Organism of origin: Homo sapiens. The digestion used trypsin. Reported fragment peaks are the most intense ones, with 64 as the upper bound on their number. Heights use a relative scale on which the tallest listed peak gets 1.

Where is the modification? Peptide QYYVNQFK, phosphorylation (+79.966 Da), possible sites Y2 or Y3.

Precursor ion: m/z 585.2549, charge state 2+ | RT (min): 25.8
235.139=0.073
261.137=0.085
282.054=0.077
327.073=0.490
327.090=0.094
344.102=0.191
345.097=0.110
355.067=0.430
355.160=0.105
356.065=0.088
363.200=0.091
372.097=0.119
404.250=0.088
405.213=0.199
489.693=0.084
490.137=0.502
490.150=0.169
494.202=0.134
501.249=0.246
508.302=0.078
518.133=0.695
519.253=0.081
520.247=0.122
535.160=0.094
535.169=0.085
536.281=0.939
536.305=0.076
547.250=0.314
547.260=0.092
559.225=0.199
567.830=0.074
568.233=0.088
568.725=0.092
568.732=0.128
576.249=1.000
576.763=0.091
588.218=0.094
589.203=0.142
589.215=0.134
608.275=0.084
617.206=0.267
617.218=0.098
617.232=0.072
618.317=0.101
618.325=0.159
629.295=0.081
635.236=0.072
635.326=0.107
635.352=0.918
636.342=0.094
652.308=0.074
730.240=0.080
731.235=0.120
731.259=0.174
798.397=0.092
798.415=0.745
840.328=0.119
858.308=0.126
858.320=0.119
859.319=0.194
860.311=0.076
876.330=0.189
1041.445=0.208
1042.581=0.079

The site is Y2, that is, QY[+79.9663]YVNQFK. Looking at b2 at 372.097 and y6 at 798.415, the match is with Y2, not with Y3.

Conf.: 99%
Annotated peaks:
mz,ion
344.10,a2
355.07,b2-NH3
372.10,b2
405.21,y3-NH3
518.13,b3-NH3
519.25,y4-NH3
535.16,b3
536.28,y4
576.25,prec-H2O^2
617.21,b4-NH3
618.33,y5-NH3
635.35,y5
798.42,y6
858.32,b6-H2O
876.33,b6
1041.45,y7